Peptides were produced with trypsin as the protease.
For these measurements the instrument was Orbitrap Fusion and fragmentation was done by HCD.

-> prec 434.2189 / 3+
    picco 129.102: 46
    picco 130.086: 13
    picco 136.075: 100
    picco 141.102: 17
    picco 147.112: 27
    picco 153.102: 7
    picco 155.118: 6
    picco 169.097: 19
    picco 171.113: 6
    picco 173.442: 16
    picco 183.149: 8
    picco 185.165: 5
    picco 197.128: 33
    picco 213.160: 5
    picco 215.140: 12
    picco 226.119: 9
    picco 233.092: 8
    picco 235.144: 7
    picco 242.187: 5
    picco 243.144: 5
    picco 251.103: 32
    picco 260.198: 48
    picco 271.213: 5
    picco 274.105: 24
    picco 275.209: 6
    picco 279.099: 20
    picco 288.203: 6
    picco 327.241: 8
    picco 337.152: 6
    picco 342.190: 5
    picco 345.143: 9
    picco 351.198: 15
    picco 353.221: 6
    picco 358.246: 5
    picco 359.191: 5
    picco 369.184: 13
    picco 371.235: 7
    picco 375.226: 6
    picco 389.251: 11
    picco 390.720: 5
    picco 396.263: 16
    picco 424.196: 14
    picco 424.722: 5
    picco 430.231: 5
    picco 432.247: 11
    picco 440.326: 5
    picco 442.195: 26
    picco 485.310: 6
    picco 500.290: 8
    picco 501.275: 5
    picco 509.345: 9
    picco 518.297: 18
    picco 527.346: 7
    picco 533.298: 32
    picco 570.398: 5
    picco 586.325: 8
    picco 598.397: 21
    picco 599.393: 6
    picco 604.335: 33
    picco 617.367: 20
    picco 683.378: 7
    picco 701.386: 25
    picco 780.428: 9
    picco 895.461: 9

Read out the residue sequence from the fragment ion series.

The precursor appears at m/z 434.2189 with charge 3+; its neutral mass is 1299.635 Da.

Beginning at water plus a proton (19.018), read the y ions from the C-terminus:
y1 147.112: +128.094 = K
y2 275.209: +128.097 = K
y3 389.251: +114.042 = N
y4 518.297: +129.046 = E
y5 617.367: +99.070 = V
y6 780.428: +163.061 = Y
y7 895.461: +115.033 = D
From the end of the y ladder to the whole peptide (MH+): 405.18 = residues left unassigned

That gives [gap 405.18]DYVENKK; these steps do not settle the rest.

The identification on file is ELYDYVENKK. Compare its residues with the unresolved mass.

405.18 = ELY (calculated 405.190)
Its calculated mass is 1299.635 Da, and the precursor gives 1299.635.

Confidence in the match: very high
Explained peaks:
* 147.112 = y1
* 275.209 = y2
* 389.251 = y3
* 518.297 = y4
* 617.367 = y5
* 780.428 = y6
* 390.720 = y6²⁺
* 895.461 = y7
* 129.102 = y1-H2O
* 130.086 = y1-NH3
* 500.290 = y4-H2O
* 501.275 = y4-NH3
* 215.140 = a2
* 136.075 = imm. Y
Further peaks fit a co-eluting peptide: KVVISAPATGDLK, 3+, precursor 433.59. Ions: y2 260.198, b3 327.241, y3 375.226, y4 432.247, b4 440.326, y5 533.298, b6 598.397, y6 604.335, y7 701.386